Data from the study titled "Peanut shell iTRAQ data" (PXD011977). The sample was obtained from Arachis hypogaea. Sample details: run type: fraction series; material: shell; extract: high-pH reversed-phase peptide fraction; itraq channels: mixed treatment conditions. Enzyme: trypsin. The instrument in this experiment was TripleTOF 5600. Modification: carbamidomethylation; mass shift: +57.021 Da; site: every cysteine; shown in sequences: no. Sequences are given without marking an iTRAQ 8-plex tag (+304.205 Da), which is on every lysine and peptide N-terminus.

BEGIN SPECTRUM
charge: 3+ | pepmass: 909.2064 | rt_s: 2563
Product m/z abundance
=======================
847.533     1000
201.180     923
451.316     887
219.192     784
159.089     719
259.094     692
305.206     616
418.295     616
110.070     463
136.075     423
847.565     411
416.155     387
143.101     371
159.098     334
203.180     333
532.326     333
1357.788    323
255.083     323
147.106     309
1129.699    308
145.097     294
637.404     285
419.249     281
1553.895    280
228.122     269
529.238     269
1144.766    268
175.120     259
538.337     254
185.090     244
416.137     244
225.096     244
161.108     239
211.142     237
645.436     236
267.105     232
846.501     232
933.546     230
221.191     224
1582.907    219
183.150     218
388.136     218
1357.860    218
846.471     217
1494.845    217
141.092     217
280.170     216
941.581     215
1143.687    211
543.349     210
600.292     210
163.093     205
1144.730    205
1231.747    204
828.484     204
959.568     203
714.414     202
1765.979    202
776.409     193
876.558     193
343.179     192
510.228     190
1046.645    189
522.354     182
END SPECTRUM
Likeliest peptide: LGGLNSLLGVEHSPSIPIVSK (confidence 99%)
PTMs: only the fixed ones | Precursor mass error: -0.9 ppm | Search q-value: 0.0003 | Protein: Protein argonaute (Ahy_A07g031552, A0A445C479) | Position in protein: 617-637 | Species: Arachis hypogaea | Measured neutral mass: 2724.597 Da | Residues the ladder does not order: G2-L4, N5-S6, L8-G9, V10-E11, P14-S15, P17-S20
Identified fragments: immonium H 110.07, b1 418.30, y1 451.32, b4 645.44, b6-H2O 828.48, b6 846.50, y5 847.57, b7-H2O 941.58, b7 959.57, b9 1129.70, y8 1144.73, y9 1231.75, b11 1357.79, b12 1494.85, b15 1765.98